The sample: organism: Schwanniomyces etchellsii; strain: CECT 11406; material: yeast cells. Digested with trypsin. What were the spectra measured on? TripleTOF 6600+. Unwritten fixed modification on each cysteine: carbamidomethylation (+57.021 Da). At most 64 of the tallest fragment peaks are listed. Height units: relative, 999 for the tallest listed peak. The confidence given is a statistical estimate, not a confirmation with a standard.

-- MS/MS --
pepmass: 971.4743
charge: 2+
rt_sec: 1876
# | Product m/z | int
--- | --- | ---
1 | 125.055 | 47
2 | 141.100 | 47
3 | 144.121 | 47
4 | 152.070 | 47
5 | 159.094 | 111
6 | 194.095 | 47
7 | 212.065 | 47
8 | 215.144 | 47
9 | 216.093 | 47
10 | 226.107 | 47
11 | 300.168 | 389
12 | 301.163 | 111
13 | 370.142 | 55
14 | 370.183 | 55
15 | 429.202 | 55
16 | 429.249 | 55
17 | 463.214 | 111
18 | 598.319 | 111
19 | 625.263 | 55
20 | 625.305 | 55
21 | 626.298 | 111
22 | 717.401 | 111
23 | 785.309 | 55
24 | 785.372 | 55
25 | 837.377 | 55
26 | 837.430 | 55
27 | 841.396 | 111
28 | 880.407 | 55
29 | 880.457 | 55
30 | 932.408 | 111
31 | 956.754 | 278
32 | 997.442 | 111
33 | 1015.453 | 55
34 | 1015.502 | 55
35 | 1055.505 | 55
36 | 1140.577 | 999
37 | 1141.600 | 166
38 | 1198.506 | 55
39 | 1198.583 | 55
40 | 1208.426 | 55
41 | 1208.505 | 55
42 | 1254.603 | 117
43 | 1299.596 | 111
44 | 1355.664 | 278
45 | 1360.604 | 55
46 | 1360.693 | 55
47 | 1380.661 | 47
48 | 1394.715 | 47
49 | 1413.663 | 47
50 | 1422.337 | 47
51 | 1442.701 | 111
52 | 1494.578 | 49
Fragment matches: 1140.577 y9; 300.168 b2; 1355.664 y11; 1254.603 y10; 159.094 W immonium; 717.401 y6; 1442.701 y12; 880.457 y7
Match: LWEASTNPYYWSPLSK
P(correct): 90%
Not ruled out: n/a
Molecular formula: C93H128N20O26 | Precursor mass error: +1.6 ppm | Bonds covered: 7 of 15 | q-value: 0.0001 | Neutral mass: 1940.934 Da